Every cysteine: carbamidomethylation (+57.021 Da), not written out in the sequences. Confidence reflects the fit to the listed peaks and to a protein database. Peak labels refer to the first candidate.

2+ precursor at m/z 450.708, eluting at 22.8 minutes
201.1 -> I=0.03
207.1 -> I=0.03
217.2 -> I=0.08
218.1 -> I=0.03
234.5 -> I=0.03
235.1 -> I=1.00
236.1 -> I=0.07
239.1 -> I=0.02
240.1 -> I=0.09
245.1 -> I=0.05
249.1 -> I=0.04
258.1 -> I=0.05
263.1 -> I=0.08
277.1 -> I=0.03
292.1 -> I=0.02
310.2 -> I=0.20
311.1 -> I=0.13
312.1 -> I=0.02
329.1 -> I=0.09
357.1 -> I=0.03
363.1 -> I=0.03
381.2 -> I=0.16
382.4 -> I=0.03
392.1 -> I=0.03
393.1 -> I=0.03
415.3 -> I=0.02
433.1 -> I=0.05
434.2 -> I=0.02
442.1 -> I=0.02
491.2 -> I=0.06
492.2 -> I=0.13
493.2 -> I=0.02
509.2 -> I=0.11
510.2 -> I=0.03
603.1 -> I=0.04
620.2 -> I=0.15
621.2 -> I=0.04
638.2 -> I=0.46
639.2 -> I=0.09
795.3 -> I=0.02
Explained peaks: {"310.2": "y2 +YK", "381.2": "y3 +A", "509.2": "y4 +Q", "638.2": "y5 +E", "393.1": "y6^2+ +F", "263.1": "b2 +DF", "392.1": "b3 +E", "292.1": "y2-H2O", "363.1": "y3-H2O", "620.2": "y5-H2O", "245.1": "b2-H2O", "235.1": "a2", "492.2": "y4-NH3 or a4", "510.2": "y4 isotope", "639.2": "y5 isotope"}
Suggested sequence: DFEQAYK
Assignment confidence: near certain, 99%
Modifications: none; Monoisotopic mass: 899.4025 Da; Explained intensity: 70%; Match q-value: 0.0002; Neutral mass: 899.401 Da

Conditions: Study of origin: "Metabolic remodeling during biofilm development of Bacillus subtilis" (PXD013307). Biological source: Bacillus subtilis subsp. subtilis NCIB 3610 = ATCC 6051 = DSM 10. The sample: strain: NCIB 3610; material: pellicle biofilm cells; time: 28 h. Protease: trypsin. Note that fragmentation was by HCD. Fragment masses are of low resolution, good to about 0.5 m/z.